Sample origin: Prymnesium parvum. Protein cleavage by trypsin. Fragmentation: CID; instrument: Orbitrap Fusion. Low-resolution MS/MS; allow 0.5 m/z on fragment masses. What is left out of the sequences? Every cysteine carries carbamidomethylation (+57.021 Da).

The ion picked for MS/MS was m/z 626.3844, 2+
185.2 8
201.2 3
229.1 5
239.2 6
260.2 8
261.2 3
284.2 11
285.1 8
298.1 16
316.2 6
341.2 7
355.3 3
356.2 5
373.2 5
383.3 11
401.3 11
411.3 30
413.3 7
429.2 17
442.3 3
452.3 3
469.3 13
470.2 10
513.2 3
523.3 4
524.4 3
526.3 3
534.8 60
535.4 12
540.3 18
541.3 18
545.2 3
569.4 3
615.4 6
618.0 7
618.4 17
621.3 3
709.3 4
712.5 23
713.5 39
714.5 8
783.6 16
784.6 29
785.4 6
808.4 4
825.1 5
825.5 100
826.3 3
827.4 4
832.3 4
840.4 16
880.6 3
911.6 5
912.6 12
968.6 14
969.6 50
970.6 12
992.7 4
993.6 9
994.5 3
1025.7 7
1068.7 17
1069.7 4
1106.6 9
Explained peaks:
260.2: y2
373.2: y3
615.4: y5
712.5: y6
783.6: y7
911.6: y8
968.6: y9
534.8: y10 2+
185.2: b2
284.2: b3
341.2: b4
469.3: b5
540.3: b6
992.7: b10
355.3: y3-H2O
356.2: y3-NH3
383.3: y7-H2O 2+
452.3: b5-NH3
523.3: b6-NH3
Interpretation: ALVGQAPELLLK, 99%
Mods: none; Elemental formula: C58H102N14O16; Calculated monoisotopic mass: 1250.7598 Da; Precursor error: -4.5 ppm; Explained intensity: 29%; Bonds covered: 8 of 11; Protein match: MIR domain-containing protein (AB1Y20_000761, A0AB34K5R9); Location: 594-605; Precursor neutral mass: 1250.754 Da; Order not fixed by the main ion series: A1-L2, E8-L9, L11-K12